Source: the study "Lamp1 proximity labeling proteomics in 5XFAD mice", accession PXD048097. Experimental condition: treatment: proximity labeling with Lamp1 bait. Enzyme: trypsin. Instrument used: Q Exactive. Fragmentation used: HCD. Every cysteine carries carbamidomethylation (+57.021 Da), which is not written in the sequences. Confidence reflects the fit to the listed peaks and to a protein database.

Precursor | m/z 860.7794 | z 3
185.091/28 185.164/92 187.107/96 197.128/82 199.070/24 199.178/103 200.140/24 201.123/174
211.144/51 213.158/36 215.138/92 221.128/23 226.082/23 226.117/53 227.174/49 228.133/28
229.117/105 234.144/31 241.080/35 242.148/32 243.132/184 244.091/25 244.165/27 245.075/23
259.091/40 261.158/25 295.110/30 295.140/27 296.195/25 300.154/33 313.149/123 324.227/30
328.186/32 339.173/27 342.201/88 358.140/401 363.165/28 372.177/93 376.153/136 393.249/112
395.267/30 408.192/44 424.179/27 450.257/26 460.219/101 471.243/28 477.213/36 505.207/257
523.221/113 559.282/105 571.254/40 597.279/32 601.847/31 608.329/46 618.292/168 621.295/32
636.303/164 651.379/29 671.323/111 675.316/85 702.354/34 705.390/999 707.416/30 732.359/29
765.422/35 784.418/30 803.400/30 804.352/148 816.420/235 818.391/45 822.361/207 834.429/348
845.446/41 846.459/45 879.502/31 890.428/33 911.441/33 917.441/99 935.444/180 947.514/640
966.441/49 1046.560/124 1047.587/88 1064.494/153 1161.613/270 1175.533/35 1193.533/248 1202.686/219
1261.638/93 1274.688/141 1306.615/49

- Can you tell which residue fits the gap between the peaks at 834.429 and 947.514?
  Taking the difference yields 113.085, in agreement with leucine or isoleucine (L/I), residue mass 113.084.

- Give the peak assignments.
  185.09 -> int PS, 185.16 -> int VI-CO, 197.13 -> y3 2+, 199.18 -> int IL-CO, 201.12 -> a2, 213.16 -> int VI, 215.14 -> int EL-CO, 227.17 -> int IL, 229.12 -> b2, 241.08 -> int EE-H2O, 243.13 -> int EL, 259.09 -> int EE, 261.16 -> y4 2+, 295.11 -> int M[Oxidation]F, 295.14 -> int PSQ-H2O, 300.15 -> int LGE, 313.15 -> int PSQ, 328.19 -> int LDV, 342.20 -> int ILD, 358.14 -> b3-H2O, 363.17 -> int SQF, 372.18 -> int ELE, 376.15 -> b3, 393.25 -> y3, 408.19 -> int M[Oxidation]FL, 460.22 -> int PSQF, 471.24 -> int EILD, 505.21 -> b4-H2O, 523.22 -> b4, 559.28 -> int PSQFV, 608.33 -> y5, 618.29 -> b5-H2O, 636.30 -> b5, 675.32 -> b6-H2O, 705.39 -> y6, 804.35 -> b7-H2O, 816.42 -> y7-H2O, 822.36 -> b7, 834.43 -> y7, 917.44 -> b8-H2O, 935.44 -> b8, 947.51 -> y8, 1064.49 -> b9, 1161.61 -> y10, 1175.53 -> b10-H2O, 1193.53 -> b10, 1274.69 -> y11, 1306.62 -> b11

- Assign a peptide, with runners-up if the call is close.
  EVM[Oxidation]FLGELEEILDVIEPSQFVK
Estimated confidence: confident, 99%

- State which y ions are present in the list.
  y3, y4, y5, y6, y7, y8, y10 and y11.

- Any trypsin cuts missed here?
  None present.

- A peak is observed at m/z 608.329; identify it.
  The signal at m/z 608.329 corresponds to y5, namely the last 5 residues (SQFVK), charge 1+.

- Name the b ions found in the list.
  b2, b3, b4, b5, b7, b8, b9, b10 and b11.